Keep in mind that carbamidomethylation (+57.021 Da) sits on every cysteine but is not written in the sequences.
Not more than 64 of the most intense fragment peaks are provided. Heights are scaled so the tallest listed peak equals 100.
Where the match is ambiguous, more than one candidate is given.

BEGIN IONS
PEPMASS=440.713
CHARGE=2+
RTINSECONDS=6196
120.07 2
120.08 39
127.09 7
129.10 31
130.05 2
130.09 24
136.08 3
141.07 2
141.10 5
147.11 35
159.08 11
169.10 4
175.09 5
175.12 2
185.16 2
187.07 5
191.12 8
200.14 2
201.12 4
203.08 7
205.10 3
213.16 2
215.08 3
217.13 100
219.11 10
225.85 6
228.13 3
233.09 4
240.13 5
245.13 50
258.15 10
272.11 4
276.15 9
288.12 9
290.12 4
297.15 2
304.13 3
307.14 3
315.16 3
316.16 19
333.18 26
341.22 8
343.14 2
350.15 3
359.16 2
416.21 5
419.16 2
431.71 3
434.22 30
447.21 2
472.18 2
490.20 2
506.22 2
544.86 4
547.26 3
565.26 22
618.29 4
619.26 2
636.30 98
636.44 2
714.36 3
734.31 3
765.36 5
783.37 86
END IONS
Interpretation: PFAMTGEK - 99%
Modified residues: none
Chemical formula: C39H61N9O12S
Theoretical neutral mass: 879.4160 Da
Intensity explained: 89%
Backbone bonds with an ion: 7 of 7
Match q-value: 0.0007
Protein match: SWI/SNF-related matrix-associated actin-dependent regulator of chromatin subfamily A member 4 (SMARCA4, P51532)
Precursor neutral mass: 879.411 Da
Residues whose order the peaks leave open: none
Matched peaks: 120.08 -> immonium F; 129.10 -> y1-H2O+; 130.09 -> y1-NH3+; 141.07 -> int(TG-H2O); 147.11 -> y1+; 159.08 -> int(TG); 175.09 -> int(AM-CO); 187.07 -> int(GE); 191.12 -> int(FA-CO); 203.08 -> int(AM); 205.10 -> int(MT-CO); 215.08 -> int(MT-H2O); 217.13 -> a2+; 219.11 -> int(FA); 233.09 -> int(MT); 245.13 -> b2+; 258.15 -> y2-H2O+; 272.11 -> int(MTG-H2O); 276.15 -> y2+; 288.12 -> int(TGE); 290.12 -> int(MTG); 304.13 -> int(AMT); 315.16 -> y3-H2O+; 316.16 -> b3+; 333.18 -> y3+; 350.15 -> int(FAM); 416.21 -> y4-H2O+; 419.16 -> int(MTGE); 431.71 -> parent-H2O++; 434.22 -> y4+; 447.21 -> b4+; 547.26 -> y5-H2O+; 565.26 -> y5+; 618.29 -> y6-H2O+; 636.30 -> y6+; 734.31 -> b7+; 765.36 -> y7-H2O+; 783.37 -> y7+

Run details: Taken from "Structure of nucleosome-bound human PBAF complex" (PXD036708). This sample is of Homo sapiens origin. PBAF (expressed in Expi293F cells) mixed 1:1 with acetylated nucleosome plus ADP-BeF3, cross-linked with DSS, acetone precipitated, reduced, alkylated, trypsin digested, C18 desalted; EASY-nLC, Q Exactive DDA, pLink2 analysis. Sample details: strain: Expi293F; material: purified recombinant PBAF complex bound to acetylated nucleosome; treatment: DSS cross-linking with ADP-BeF3. The peptides result from digestion with trypsin. Instrument used: Q Exactive. Fragmentation used: HCD.